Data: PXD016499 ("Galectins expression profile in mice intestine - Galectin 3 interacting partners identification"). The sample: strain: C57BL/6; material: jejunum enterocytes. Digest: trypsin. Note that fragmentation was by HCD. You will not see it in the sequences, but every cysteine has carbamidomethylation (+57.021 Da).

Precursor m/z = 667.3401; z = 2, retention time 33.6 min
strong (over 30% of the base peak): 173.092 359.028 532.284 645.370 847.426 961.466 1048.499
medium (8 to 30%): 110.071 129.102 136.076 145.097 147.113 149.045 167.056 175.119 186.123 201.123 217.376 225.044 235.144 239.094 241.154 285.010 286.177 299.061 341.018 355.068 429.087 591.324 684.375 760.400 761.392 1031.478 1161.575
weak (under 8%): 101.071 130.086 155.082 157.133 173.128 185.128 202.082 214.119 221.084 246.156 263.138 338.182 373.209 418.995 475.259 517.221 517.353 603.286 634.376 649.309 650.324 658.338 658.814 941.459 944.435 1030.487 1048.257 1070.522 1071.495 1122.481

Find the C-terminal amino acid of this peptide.
It is arginine (R).

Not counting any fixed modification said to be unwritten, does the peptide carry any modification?
No modification to report.

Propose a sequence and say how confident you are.
TAISNSDLGTQAR (secure)

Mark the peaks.
101.071 imm(Q), 145.097 a2, 155.082 b2-H2O, 157.133 internal-AI-CO, 173.092 b2, 173.128 internal-IS-CO, 175.119 y1, 185.128 internal-AI, 201.123 internal-IS, 202.082 internal-SN, 246.156 y2, 286.177 b3, 373.209 b4, 475.259 y4, 532.284 y5, 645.370 y6, 658.338 parent-H2O++, 658.814 parent-NH3++, 760.400 y7, 847.426 y8, 944.435 y9-NH3, 961.466 y9, 1030.487 y10-H2O, 1031.478 y10-NH3, 1048.499 y10, 1070.522 b11-H2O, 1071.495 b11-NH3, 1161.575 y11

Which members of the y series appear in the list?
y1, y2, y4, y5, y6, y7, y8, y9, y10 and y11.

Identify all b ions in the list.
b2, b3 and b4.